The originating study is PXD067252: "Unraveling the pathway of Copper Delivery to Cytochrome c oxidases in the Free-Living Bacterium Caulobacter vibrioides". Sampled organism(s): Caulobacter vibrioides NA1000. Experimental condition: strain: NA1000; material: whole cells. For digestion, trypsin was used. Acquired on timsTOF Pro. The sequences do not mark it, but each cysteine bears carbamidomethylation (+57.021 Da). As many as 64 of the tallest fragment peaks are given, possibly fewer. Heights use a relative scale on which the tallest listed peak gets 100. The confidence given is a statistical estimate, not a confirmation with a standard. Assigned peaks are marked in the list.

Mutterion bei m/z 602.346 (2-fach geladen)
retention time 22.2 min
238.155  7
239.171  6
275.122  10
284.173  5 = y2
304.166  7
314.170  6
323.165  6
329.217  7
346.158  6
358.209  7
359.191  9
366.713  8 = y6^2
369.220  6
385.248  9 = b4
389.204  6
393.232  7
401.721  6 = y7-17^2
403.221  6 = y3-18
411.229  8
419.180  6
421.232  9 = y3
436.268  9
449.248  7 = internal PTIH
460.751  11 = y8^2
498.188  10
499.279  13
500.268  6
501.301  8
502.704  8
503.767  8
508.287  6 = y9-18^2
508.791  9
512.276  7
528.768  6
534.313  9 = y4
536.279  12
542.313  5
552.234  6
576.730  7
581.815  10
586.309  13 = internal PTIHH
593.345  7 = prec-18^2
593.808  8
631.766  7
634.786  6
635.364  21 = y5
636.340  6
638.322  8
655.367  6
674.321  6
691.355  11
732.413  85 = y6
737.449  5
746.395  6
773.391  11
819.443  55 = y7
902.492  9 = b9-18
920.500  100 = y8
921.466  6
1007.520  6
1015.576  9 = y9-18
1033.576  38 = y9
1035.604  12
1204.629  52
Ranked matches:
1. GLLTSPTIHHK [firm, 99%]
Molecular formula: C54H90N16O15 | Theoretical neutral mass: 1202.6772 Da | Explained intensity: 52% | Backbone bonds with an ion: 8 of 10 | Protein match: Uncharacterized protein (CCNA_02214, A0A0H3C9A0) | Protein positions: 46-56 | Protein's organism: Caulobacter vibrioides